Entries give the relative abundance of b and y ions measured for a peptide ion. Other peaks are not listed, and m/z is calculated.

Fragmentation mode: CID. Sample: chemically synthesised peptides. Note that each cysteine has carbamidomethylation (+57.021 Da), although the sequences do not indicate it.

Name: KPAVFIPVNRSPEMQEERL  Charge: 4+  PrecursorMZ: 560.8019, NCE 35
  (209.1264 1) [y3²⁺]
  (226.1550 1) [b2]
  (272.1681 1) [b5²⁺]
  (273.6477 1) [y4²⁺]
  (288.2030 1) [y2]
  (297.1921 1) [b3]
  (328.7101 11) [b6²⁺]
  (337.6770 2) [y5²⁺]
  (374.8976 1) [b10³⁺]
  (377.2365 7) [b7²⁺]
  (396.2605 1) [b4]
  (403.1973 4) [y6²⁺]
  (417.2456 5) [y3]
  (425.5434 1) [y10³⁺]
  (426.7707 6) [b8²⁺]
  (436.2592 1) [b12³⁺]
  (463.5577 3) [y11³⁺]
  (467.7186 1) [y7²⁺]
  (479.2734 1) [b13³⁺]
  (483.7922 2) [b9²⁺]
  (496.5806 1) [y12³⁺]
  (516.2449 1) [y8²⁺]
  (543.3289 33) [b5]
  (546.2882 12) [y4]
  (605.3588 3) [b11²⁺]
  (615.6490 1) [y15³⁺]
  (637.8115 1) [y10²⁺]
  (648.6718 1) [y16³⁺]
  (651.6682 2) [b17³⁺]
  (656.4130 48) [b6]
  (672.3508 1) [y17³⁺]
  (674.3468 11) [y5]
  (694.8330 24) [y11²⁺]
  (703.7018 16) [b18³⁺]
  (704.7017 10) [y18³⁺]
  (718.4064 22) [b13²⁺]
  (744.3672 7) [y12²⁺]
  (753.4658 1) [b7]
  (783.9267 12) [b14²⁺]
  (792.8936 100) [y13²⁺]
  (805.3873 1) [y6]
  (847.9560 2) [b15²⁺]
  (852.5342 1) [b8]
  (912.4773 1) [b16²⁺]
  (934.4299 1) [y7]
  (966.5771 1) [b9]
  (972.5040 1) [y16²⁺]
  (1031.4827 1) [y8]
  (1118.5146 1) [y9]

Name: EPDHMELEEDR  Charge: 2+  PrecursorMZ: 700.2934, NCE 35
  (227.1026 3) [b2]
  (290.1459 27) [y2]
  (331.1612 3) [y5²⁺]
  (342.1296 5) [b3]
  (370.1394 1) [b6²⁺]
  (419.1885 21) [y3]
  (461.2028 61) [y7²⁺]
  (479.1885 13) [b4]
  (529.7322 66) [y8²⁺]
  (548.2311 18) [y4]
  (587.2457 51) [y9²⁺]
  (610.2289 10) [b5]
  (613.2375 10) [b10²⁺]
  (635.7720 100) [y10²⁺]
  (661.3151 44) [y5]
  (739.2715 6) [b6]
  (790.3577 40) [y6]
  (852.3557 5) [b7]
  (921.3982 53) [y7]
  (981.3982 8) [b8]
  (1058.4572 14) [y8]
  (1110.4408 12) [b9]
  (1173.4841 7) [y9]
  (1225.4678 19) [b10]
  (1270.5369 3) [y10]

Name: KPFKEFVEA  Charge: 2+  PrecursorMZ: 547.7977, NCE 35
  (219.0975 16) [y2]
  (226.1550 12) [b2]
  (251.1628 1) [b4²⁺]
  (315.6841 1) [b5²⁺]
  (318.1660 4) [y3]
  (361.6896 1) [y6²⁺]
  (373.2234 13) [b3]
  (389.2183 3) [b6²⁺]
  (435.2238 4) [y7²⁺]
  (438.7525 23) [b7²⁺]
  (465.2344 4) [y4]
  (483.7502 54) [y8²⁺]
  (501.3184 9) [b4]
  (503.2738 100) [b8²⁺]
  (594.2770 2) [y5]
  (630.3610 9) [b5]
  (722.3719 10) [y6]
  (777.4294 15) [b6]
  (869.4404 22) [y7]
  (876.4978 69) [b7]
  (966.4931 69) [y8]
  (1005.5404 2) [b8]

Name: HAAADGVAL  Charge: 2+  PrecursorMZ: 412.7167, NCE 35
  (132.1019 16) [y1]
  (176.0924 1) [b4²⁺]
  (203.1390 42) [y2]
  (209.1033 1) [b2]
  (262.1166 1) [b6²⁺]
  (280.1404 1) [b3]
  (302.2074 1) [y3]
  (311.6508 10) [b7²⁺]
  (347.1694 100) [b8²⁺]
  (351.1775 1) [b4]
  (359.2289 1) [y4]
  (466.2045 1) [b5]
  (474.2558 1) [y5]
  (523.2260 2) [b6]
  (545.2930 1) [y6]
  (616.3301 1) [y7]
  (622.2944 87) [b7]
  (687.3672 1) [y8]
  (693.3315 72) [b8]

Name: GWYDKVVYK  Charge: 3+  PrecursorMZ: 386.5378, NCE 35
  (147.1128 1) [y1]
  (155.5917 1) [y2²⁺]
  (205.1259 2) [y3²⁺]
  (244.1080 31) [b2]
  (254.6601 2) [y4²⁺]
  (310.1761 5) [y2]
  (318.7076 2) [y5²⁺]
  (325.6503 1) [b5²⁺]
  (375.1845 8) [b6²⁺]
  (376.2211 8) [y6²⁺]
  (407.1714 1) [b3]
  (409.2445 11) [y3]
  (424.7187 2) [b7²⁺]
  (457.7527 100) [y7²⁺]
  (506.2504 2) [b8²⁺]
  (508.3130 2) [y4]
  (522.1983 1) [b4]
  (550.7924 1) [y8²⁺]
  (636.4079 1) [y5]
  (650.2933 2) [b5]
  (749.3617 1) [b6]
  (751.4349 1) [y6]
  (848.4301 1) [b7]
  (914.4982 1) [y7]